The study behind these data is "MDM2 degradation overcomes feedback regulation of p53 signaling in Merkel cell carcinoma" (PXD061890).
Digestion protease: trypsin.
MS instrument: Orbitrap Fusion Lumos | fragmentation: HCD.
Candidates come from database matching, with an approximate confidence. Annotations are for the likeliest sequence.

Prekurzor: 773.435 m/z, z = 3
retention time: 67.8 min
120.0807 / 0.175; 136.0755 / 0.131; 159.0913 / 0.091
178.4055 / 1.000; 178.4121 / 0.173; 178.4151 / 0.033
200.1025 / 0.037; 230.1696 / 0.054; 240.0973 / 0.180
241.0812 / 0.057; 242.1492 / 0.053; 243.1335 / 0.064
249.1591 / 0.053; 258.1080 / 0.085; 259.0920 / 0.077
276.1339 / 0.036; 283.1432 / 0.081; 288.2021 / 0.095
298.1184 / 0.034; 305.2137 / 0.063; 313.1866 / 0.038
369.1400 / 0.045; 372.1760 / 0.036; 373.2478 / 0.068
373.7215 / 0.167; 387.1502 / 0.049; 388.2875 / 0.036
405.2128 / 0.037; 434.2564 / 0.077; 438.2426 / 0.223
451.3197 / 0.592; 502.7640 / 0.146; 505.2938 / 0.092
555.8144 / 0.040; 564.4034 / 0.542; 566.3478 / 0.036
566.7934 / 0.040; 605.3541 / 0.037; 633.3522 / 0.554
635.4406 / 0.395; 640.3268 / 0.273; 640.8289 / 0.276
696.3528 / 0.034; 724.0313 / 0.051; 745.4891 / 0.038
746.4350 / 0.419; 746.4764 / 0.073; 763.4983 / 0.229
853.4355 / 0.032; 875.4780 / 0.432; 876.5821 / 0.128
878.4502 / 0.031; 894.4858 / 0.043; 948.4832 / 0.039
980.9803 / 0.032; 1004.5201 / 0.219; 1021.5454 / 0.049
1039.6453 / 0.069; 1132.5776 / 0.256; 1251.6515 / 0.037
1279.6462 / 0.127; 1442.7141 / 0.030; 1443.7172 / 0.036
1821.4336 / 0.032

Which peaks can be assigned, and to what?
y1+ +K(tmtpro) 451.3197, y2+ +L 564.4034, y3+ +A 635.4406, y4+ +Q 763.4983, y5+ +L 876.5821, y6+ +Y 1039.6453, b1+ +(tmtpro)-E 434.2564, b2+ +A 505.2938, b3+ +Q 633.3522, b4+ +L 746.4350, b5+ +E 875.4780, b6+ +E 1004.5201, b7+ +Q 1132.5776, b8+ +F 1279.6462, b9+ +Y 1442.7141, y4-H2O+ 745.4891, y4-NH3+ 746.4764, a3+ 605.3541, a8+ 1251.6515, internal AQ 200.1025, internal EQ-H2O 240.0973, internal EE-H2O 241.0812, internal QL 242.1492, internal LE 243.1335, internal EQ 258.1080, internal EE 259.0920, internal QF 276.1339, internal AQL 313.1866, internal EEQ-H2O 369.1400, internal LEE 372.1760, internal EEQ 387.1502, internal YLQ 405.2128, F immonium 120.0807, Y immonium 136.0755, tag ion 305.2137, b9+ isotope 1443.7172

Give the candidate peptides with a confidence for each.
(tmtpro)-EAQLEEQFYLQALK(tmtpro) - 99%

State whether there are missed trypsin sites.
The peptide contains none.

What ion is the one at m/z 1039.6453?
mz=1039.6453; ion=y6+; description=the last 6 residues (YLQALK), charge 1+

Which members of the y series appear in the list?
y1, y2, y3, y4, y5 and y6.

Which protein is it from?
Serine--tRNA ligase, mitochondrial (SARS2, Q9NP81), residues 156 to 169.